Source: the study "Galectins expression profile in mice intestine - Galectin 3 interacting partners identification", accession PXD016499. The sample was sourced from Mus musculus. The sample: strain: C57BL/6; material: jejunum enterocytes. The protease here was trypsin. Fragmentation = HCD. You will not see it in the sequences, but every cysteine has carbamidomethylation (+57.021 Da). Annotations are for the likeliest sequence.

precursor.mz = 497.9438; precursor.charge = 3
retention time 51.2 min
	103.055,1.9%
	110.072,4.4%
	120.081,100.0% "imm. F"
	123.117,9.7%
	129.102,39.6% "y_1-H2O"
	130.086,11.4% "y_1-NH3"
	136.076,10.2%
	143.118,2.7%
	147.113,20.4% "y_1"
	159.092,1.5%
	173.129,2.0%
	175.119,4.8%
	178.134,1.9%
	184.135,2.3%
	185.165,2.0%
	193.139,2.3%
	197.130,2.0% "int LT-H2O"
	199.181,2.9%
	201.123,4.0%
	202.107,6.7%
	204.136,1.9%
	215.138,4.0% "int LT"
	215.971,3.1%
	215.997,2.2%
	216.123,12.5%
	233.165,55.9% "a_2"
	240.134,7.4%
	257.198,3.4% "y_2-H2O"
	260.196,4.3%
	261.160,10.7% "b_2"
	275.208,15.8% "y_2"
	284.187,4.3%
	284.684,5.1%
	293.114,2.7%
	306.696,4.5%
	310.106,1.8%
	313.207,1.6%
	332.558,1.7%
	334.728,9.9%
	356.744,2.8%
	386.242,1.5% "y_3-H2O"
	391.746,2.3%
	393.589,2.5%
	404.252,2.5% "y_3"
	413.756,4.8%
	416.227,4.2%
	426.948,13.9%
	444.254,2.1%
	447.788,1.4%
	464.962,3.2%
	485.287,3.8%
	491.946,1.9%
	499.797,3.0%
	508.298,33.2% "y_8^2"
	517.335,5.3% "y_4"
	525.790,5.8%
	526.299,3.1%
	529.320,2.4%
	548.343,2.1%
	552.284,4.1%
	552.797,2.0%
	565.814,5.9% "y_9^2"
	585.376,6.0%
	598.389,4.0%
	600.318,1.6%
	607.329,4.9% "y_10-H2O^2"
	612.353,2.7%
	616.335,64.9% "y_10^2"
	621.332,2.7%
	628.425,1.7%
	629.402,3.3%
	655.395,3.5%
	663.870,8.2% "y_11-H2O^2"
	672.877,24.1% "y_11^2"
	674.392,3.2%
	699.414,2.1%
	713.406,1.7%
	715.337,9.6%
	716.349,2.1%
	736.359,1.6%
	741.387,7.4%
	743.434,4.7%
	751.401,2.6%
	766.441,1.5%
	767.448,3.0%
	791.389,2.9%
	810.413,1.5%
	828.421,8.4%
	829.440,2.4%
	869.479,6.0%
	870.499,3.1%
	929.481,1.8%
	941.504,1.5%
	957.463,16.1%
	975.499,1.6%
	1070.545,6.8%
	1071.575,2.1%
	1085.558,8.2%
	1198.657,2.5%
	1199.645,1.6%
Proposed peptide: FLTDLRNDIEKK
Confidence: 0.99
Mods: none
Chemical formula: C66H110N18O21
Theoretical neutral mass: 1490.8093 Da
Protein: SEC24 homolog D, COPII coat complex component (Sec24d, Q6NXL1)
Species: Mus musculus
Precursor neutral mass: 1490.810 Da